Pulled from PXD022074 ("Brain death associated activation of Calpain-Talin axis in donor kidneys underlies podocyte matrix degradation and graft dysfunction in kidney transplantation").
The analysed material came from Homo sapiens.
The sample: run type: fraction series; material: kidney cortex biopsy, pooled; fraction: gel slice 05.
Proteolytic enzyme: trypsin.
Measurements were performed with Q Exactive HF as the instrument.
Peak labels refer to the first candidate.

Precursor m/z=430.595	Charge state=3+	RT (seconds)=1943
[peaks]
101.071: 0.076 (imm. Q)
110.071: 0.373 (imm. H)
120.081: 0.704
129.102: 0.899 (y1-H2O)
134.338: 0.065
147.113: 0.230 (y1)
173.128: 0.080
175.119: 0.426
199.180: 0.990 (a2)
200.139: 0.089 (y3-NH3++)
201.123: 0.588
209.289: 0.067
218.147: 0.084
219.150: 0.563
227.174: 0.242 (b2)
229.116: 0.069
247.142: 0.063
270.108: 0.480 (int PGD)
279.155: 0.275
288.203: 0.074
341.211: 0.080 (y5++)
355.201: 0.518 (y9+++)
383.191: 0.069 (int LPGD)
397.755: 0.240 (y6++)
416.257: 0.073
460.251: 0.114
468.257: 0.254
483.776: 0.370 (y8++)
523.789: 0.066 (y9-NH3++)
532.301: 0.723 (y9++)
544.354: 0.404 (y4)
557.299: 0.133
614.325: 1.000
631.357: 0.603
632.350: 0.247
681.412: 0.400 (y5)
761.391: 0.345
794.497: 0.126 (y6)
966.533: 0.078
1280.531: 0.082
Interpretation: LLPGDIHQIRK (99%)
Mods: none
Formula: C58H100N18O15
Bonds covered: 6 of 10
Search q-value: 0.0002
Order not fixed by the main ion series: G4-D5, Q8-R10